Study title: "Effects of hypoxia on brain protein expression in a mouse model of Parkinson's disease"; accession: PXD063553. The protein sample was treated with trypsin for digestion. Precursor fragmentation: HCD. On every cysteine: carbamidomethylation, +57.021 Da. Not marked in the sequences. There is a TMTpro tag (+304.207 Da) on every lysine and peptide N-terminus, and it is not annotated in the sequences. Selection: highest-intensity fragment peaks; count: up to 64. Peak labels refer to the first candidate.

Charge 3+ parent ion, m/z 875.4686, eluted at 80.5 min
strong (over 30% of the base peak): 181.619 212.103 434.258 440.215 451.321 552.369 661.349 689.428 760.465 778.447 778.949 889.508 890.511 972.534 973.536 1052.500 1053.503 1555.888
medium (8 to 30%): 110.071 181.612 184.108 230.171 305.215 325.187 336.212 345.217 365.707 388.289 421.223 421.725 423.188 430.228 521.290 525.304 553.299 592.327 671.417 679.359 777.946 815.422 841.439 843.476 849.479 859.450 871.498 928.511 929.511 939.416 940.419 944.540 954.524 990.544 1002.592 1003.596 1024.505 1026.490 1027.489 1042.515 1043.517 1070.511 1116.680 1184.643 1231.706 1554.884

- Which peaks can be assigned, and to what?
  451.32 y_1
552.37 y_2
689.43 y_3
345.22 y_3(2+)
760.47 y_4
889.51 y_5
1002.59 y_6
1554.88 y_11
777.95 y_11(2+)
434.26 b_1
521.29 b_2
592.33 b_3
1070.51 b_7
671.42 y_3-H2O
336.21 y_3-H2O(2+)
871.50 y_5-H2O
661.35 b_4-H3PO4
859.45 b_6-H3PO4
939.42 b_6-H2O
972.53 b_7-H3PO4
1052.50 b_7-H2O
1042.52 a_7
184.11 internal PN-CO
212.10 internal PN
325.19 internal IPN
440.22 internal PNLD
553.30 internal PNLDL
110.07 immonium H
305.22 intact tag
890.51 y_5 isotope
973.54 b_7-H3PO4 isotope
1003.60 y_6 isotope
1043.52 a_7 isotope

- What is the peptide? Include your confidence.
  ESAS[Phospho]PTIPNLDLLEAHTK
Confidence: strong
Competing matches: ESASPT[Phospho]IPNLDLLEAHTK (very weak)

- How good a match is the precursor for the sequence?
  Theoretical m/z = 875.4658, thus error = +3.2 ppm.

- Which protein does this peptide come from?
  Lysine-specific demethylase PHF2 (Phf2, Q9WTU0), residues 533 to 550.

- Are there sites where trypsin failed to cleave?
  Count: 0.

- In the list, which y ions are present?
  y1, y2, y3, y4, y5, y6 and y11.